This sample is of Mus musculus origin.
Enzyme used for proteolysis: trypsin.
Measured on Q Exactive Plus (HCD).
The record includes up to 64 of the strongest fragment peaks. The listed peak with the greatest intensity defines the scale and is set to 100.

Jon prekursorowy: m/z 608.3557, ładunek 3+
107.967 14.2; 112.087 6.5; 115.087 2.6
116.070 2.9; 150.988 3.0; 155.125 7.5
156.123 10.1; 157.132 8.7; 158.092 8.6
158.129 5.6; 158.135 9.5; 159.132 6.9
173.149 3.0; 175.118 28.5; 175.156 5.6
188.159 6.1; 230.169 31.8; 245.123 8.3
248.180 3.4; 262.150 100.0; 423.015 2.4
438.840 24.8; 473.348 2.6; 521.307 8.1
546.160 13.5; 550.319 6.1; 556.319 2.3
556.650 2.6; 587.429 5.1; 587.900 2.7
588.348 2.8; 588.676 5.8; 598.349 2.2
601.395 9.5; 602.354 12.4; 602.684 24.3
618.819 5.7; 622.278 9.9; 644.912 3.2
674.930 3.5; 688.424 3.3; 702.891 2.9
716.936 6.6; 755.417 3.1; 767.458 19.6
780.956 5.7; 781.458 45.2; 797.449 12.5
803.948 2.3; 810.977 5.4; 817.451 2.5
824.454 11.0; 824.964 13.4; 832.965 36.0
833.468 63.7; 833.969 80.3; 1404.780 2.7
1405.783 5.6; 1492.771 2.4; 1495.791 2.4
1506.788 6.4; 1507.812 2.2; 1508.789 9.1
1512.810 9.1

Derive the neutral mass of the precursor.
Using (m/z − 1.00728) × 3, the mass is 1822.045 Da.

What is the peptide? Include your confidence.
[+229.1629]-K[+229.1629]K[+229.1629]QESSGESR
Conf.: 0.99

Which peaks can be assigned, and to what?
immonium R-NH3 at 112.087; y1-NH3 at 158.092; y1 at 175.118; tag ion at 230.169; y2-NH3 at 245.123; y2 at 262.150; b1 at 587.429; b4^2 at 601.395; parent-H2O^3 at 602.354; parent-NH3^3 at 602.684; y9^2 at 618.819; y6 at 622.278; b5^2 at 644.912; b6^2 at 688.424; b7^2 at 716.936; b8^2 at 781.458; b9^2 at 824.964

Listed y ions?
y1, y2, y6 and y9.

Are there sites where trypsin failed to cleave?
Missed cleavage count: 2; located after K1 and K2.